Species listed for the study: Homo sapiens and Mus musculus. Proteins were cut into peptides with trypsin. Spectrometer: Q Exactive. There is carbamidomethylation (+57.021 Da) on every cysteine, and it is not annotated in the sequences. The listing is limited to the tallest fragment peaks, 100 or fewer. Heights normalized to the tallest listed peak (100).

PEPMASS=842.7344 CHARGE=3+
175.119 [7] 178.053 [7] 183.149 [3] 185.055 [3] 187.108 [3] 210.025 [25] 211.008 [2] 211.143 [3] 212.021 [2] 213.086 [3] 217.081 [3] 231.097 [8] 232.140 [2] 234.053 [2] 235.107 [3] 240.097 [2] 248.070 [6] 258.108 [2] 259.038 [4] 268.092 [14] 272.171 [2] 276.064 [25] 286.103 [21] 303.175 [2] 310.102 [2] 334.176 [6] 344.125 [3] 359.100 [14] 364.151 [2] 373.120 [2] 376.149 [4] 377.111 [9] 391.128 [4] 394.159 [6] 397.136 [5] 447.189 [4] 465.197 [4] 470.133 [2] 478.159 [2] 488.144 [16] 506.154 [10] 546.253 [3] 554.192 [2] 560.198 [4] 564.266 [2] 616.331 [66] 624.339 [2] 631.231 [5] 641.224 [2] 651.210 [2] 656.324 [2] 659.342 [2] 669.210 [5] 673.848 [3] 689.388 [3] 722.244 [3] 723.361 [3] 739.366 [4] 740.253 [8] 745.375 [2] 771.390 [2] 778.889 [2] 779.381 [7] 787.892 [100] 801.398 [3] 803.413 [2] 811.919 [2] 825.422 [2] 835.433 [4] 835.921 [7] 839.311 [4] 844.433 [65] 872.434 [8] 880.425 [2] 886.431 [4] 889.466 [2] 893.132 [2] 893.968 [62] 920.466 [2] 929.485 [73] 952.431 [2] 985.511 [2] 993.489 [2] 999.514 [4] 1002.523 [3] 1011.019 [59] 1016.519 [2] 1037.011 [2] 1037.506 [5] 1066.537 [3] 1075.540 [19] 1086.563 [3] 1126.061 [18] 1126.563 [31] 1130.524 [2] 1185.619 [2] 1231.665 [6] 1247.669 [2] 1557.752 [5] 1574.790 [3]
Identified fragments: 175.119 = y1, 183.149 = int LP-CO, 211.143 = int LP, 213.086 = int TE-H2O, 231.097 = int TE, 235.107 = int YA, 248.070 = a2, 276.064 = b2, 303.175 = y2, 334.176 = int YAV, 344.125 = int PMD, 359.100 = b3-H2O, 364.151 = int EYA, 373.120 = int CTE-H2O, 376.149 = int TEY-H2O, 377.111 = b3, 391.128 = int CTE, 394.159 = int TEY, 465.197 = int TEYA, 478.159 = a4, 488.144 = b4-H2O, 506.154 = b4, 554.192 = int CTEY, 616.331 = y11++, 651.210 = b5-H2O, 673.848 = y12++, 689.388 = y5, 722.244 = b6-H2O, 739.366 = y13++, 740.253 = b6, 778.889 = y14-H2O++, 779.381 = y14-NH3++, 787.892 = y14++, 801.398 = y6-NH3, 835.433 = y15-H2O++, 835.921 = y15-NH3++, 844.433 = y15++, 872.434 = y7-NH3, 889.466 = y7, 893.968 = y16++, 929.485 = y17++, 1011.019 = y18++, 1066.537 = y19-H2O++, 1075.540 = y19++, 1086.563 = y9-NH3, 1126.061 = y20++, 1126.563 = y20++ M+1, 1231.665 = y11, 1557.752 = y14-NH3, 1574.790 = y14
Suggested sequence: DCTEYAVLPMDGATLAEVMRQR (99%)
Molecular formula: C105H172N30O36S3
Monoisotopic mass: 2525.1713 Da
Precursor mass error: +4.0 ppm
Bonds covered: 14 of 21
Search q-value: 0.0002
Observed mass: 2525.181 Da
Order not shown by the fragments: D1-C2, G12-L15, A16-E17, V18-R20